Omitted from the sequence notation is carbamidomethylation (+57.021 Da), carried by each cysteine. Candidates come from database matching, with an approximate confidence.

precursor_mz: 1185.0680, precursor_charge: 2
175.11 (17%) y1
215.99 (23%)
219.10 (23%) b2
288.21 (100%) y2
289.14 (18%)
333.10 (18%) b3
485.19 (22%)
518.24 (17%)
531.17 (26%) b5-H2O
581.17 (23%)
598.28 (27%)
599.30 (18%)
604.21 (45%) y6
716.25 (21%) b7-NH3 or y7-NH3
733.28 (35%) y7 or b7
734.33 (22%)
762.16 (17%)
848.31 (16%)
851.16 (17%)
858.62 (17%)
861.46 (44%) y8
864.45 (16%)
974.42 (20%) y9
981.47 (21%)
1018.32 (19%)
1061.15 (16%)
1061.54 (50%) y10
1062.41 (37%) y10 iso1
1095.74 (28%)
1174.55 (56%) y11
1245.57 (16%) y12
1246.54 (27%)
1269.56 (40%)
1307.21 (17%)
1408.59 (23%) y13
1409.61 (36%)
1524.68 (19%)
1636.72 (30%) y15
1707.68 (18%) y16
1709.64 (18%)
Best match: M(+15.99)ANTDLALDYALSLQESGGDIR
Posterior probability: 99%
Monoisotopic mass: 2368.1217 Da
Error: -0.1 ppm
Matched intensity: 54%
Bond coverage: 13 of 21
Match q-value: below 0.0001
Species: Trichodesmium erythraeum

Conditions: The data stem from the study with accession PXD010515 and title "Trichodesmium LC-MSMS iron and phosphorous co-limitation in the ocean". The analysed material came from Trichodesmium erythraeum IMS101. Conditions of this sample: strain: IMS101. Protein digestion was performed with trypsin. The experiment used Orbitrap Fusion as its mass spectrometer. Expect fragment mass errors of up to 0.5 m/z.